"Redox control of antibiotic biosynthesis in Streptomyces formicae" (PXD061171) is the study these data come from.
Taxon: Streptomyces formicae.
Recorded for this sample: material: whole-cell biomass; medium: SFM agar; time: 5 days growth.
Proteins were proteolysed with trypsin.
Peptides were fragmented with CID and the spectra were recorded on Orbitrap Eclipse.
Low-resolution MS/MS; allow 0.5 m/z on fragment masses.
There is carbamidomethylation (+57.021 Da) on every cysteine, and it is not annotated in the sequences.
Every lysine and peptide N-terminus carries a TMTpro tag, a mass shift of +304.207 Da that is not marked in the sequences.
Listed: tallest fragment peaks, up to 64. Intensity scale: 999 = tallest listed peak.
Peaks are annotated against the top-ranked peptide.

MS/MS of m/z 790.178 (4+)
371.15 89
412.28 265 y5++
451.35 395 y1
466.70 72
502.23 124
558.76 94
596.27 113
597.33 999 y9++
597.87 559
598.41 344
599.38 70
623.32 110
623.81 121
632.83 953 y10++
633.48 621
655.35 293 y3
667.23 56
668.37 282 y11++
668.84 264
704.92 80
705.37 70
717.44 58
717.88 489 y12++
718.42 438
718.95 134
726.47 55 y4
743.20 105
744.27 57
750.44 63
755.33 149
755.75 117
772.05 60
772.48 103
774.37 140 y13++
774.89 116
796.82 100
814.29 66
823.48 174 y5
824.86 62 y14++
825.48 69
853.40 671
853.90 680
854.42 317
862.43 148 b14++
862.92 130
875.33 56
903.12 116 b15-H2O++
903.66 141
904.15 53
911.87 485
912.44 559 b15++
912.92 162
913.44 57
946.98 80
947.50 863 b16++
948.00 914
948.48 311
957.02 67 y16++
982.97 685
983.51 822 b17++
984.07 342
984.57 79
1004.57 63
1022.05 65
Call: GALEEAGALEYTTIVAAPASDPAGFK, probability 0.99
Modified residues: only the fixed ones | Formula: C130[13C]14H227N29[15N]4O45 | Monoisotopic mass: 3156.6840 Da | Matched intensity: 41% | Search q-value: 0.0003 | Source protein: ATP synthase subunit alpha (atpA, A0ABY3WLA3) | Protein's organism: Streptomyces formicae | Observed mass: 3156.683 Da | Order not fixed by the main ion series: G1-E10, Y11-T12, P18-D21, G24-F25